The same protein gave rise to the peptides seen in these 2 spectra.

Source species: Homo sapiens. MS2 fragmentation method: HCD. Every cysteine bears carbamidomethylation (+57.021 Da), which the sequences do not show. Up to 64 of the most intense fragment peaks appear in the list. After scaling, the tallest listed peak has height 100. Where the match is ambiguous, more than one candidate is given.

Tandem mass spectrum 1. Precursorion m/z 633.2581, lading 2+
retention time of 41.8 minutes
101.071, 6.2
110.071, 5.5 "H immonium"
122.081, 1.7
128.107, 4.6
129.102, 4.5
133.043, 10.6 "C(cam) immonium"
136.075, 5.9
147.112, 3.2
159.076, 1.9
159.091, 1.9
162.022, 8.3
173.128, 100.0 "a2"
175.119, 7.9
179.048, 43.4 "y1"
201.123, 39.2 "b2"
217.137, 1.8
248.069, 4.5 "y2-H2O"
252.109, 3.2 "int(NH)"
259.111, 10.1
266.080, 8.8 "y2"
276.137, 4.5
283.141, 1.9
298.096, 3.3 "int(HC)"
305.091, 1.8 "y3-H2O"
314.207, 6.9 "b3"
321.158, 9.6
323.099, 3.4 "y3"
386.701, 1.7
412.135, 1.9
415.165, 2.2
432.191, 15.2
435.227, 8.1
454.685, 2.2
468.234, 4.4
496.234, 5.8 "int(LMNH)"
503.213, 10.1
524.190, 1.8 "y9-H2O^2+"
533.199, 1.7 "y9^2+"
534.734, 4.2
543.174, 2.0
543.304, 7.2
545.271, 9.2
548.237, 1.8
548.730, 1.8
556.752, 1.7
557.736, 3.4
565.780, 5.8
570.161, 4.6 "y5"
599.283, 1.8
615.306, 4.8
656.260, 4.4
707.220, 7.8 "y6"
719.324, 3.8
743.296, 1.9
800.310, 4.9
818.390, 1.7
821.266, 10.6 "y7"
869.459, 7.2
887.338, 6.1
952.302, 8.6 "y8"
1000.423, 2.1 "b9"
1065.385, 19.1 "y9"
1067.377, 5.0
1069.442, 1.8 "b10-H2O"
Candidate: TVLMNHCSGSC, 0.99

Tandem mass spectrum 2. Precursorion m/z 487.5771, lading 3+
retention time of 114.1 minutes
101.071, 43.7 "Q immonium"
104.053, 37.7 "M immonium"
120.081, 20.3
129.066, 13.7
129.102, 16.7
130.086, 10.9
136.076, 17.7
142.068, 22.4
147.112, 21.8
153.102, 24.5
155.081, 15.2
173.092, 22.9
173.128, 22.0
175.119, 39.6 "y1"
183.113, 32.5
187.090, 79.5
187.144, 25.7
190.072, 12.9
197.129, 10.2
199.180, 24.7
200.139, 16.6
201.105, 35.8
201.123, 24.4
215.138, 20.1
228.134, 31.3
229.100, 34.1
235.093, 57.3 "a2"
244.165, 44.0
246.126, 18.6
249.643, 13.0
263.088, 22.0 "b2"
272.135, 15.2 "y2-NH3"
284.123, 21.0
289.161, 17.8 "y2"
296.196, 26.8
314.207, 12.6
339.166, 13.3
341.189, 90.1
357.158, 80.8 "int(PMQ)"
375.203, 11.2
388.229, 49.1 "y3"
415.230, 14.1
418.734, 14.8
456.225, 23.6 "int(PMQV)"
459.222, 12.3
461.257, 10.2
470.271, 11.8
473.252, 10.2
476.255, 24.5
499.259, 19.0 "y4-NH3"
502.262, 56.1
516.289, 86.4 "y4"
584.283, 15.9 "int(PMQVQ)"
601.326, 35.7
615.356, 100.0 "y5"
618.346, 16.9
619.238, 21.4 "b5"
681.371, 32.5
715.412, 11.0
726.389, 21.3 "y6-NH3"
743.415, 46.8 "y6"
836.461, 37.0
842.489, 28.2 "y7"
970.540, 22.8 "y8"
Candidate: MMPMQVQVQVNR, 0.99

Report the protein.
Mucin-2 (MUC2, Q02817).